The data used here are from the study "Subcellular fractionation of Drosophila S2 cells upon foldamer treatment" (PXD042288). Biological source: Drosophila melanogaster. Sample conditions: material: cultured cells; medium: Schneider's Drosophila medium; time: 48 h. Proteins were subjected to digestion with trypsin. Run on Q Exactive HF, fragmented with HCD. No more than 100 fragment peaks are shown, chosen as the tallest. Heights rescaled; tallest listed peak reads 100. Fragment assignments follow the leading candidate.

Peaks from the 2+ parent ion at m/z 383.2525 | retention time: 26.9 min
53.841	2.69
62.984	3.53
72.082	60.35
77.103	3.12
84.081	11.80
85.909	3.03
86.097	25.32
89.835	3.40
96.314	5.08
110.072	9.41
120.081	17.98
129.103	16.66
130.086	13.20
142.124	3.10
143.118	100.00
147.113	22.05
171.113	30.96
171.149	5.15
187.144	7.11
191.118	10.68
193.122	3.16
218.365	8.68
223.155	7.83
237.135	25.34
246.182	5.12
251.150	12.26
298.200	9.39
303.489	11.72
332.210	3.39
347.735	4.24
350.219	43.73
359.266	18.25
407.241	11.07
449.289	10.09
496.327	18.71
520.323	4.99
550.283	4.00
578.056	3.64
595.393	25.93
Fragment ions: 147.113 y_1 +K, 246.182 y_2 +V, 359.266 y_3 +I, 496.327 y_4 +H, 595.393 y_5 +V, 298.200 y_5 2+, 347.735 y_6 2+ +V, 171.113 b_2 +AV, 407.241 b_4 +VH, 520.323 b_5 +I, 129.103 y_1-H2O, 130.086 y_1-NH3, 143.118 a_2, 223.155 internal HI-CO, 237.135 internal VH, 251.150 internal HI, 350.219 internal VHI, 449.289 internal VVHI, 72.082 Imm-V, 84.081 Imm-K-NH3, 86.097 Imm-L/I, 110.072 Imm-H
Putative peptide: AVVHIVK
Reliability: secure, 99%
Calculated mass: 764.4909 Da
Intensity explained: 83%
Bonds covered: 6 of 6
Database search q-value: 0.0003
Species: Drosophila melanogaster
Neutral mass: 764.490 Da